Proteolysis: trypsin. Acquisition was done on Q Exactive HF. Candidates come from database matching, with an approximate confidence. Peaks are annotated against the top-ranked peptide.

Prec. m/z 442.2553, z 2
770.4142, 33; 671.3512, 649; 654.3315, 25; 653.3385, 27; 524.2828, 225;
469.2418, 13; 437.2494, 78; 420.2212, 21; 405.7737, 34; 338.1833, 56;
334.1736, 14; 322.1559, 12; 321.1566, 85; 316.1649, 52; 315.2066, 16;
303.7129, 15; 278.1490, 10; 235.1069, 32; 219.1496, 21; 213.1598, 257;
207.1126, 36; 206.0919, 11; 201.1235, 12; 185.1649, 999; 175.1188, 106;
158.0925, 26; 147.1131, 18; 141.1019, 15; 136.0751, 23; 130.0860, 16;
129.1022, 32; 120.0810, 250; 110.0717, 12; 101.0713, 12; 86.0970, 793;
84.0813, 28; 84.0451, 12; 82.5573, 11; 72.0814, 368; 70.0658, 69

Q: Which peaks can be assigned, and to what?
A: 175.1188 y1 +R, 338.1833 y2 +Y, 437.2494 y3 +V, 524.2828 y4 +S, 671.3512 y5 +F, 770.4142 y6 +V, 213.1598 b2 +LV, 158.0925 y1-NH3, 321.1566 y2-NH3, 420.2212 y3-NH3, 653.3385 y5-H2O, 185.1649 a2, 207.1126 internal FS-CO, 235.1069 internal FS, 316.1649 internal VFS-H2O, 334.1736 internal VFS, 72.0814 immonium V, 86.0970 immonium L/I, 120.0810 immonium F, 136.0751 immonium Y

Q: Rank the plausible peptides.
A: LVFSVYR
Confidence: confident, 99%

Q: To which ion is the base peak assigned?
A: The identity of the m/z 185.1649 peak is a2: the first 2 residues (LV), charge 1+, minus CO.

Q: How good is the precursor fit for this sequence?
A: With a calculated m/z of 442.2554, the error comes to -0.3 ppm.

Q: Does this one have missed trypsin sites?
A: No missed sites.